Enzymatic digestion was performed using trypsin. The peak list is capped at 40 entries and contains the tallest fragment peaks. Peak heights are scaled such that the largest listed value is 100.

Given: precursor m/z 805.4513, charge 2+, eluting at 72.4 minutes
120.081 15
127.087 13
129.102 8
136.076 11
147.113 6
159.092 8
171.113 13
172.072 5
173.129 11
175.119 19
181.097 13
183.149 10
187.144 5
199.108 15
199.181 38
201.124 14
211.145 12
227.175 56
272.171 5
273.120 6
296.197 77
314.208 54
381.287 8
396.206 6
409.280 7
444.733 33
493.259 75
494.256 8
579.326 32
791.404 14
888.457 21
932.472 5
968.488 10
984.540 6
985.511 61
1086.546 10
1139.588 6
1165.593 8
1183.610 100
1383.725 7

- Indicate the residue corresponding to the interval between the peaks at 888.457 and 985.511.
  The two peaks differ by 97.054; this matches proline (P), residue mass 97.053.

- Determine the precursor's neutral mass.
  Taking the proton mass 1.00728 off the m/z and then multiplying by 2 gives 1608.888 Da.

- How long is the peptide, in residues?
  It contains 14 residues.

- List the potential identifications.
  1. LLSLPTPPPDQLYR | very strong, 99%

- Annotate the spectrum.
  175.119 is y1 | 579.326 is y4 | 791.404 is y6 | 888.457 is y7 | 444.733 is y7²⁺ | 985.511 is y8 | 493.259 is y8²⁺ | 1183.610 is y10 | 1383.725 is y12 | 227.175 is b2 | 314.208 is b3 | 968.488 is y8-NH3 | 1165.593 is y10-H2O | 296.197 is b3-H2O | 409.280 is b4-H2O | 199.181 is a2 | 171.113 is PT-CO internal | 173.129 is LS-CO internal | 181.097 is PT-H2O internal | 183.149 is LP-CO internal | 199.108 is PT internal | 201.124 is LS internal | 211.145 is LP internal | 136.076 is immonium Y

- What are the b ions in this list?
  b2 and b3.

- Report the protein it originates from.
  Exportin-7/Ran-binding protein 17 TPR repeats domain-containing protein (PTSG_09205, F2UN08, Salpingoeca rosetta), residues 760 to 773.